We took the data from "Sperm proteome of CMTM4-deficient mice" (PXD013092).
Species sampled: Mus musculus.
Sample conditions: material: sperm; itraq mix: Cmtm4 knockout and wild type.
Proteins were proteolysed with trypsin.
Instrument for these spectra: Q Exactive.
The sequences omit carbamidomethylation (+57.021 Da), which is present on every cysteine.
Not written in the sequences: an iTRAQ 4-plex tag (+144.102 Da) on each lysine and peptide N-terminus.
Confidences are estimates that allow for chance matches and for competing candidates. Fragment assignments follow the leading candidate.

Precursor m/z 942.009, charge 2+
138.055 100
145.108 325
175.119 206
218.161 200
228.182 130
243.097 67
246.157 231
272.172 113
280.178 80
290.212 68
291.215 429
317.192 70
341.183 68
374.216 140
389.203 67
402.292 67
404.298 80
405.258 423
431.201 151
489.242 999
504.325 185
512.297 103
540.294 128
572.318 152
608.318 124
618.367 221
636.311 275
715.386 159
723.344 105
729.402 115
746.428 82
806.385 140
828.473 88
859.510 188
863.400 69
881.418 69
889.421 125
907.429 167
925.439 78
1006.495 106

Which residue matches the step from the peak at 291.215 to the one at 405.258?
The residue mass of asparagine (N) is 114.043, which matches the gap of 114.043.

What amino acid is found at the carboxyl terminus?
Residue: lysine (K).

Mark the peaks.
145.108 = intact tag, 218.161 = a1, 246.157 = b1, 291.215 = y1, 317.192 = b2, 374.216 = b3, 389.203 = int(STTV), 405.258 = y2, 489.242 = b4, 504.325 = y3, 608.318 = a5, 618.367 = y4, 636.311 = b5, 723.344 = b6, 729.402 = y5-NH3, 746.428 = y5, 806.385 = b7-H2O, 859.510 = y6, 907.429 = b8-H2O, 925.439 = b8, 1006.495 = b9-H2O

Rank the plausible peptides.
TAGDFSTTVIQNVNK
Chance of being right: 99%

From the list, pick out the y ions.
y1, y2, y3, y4, y5 and y6.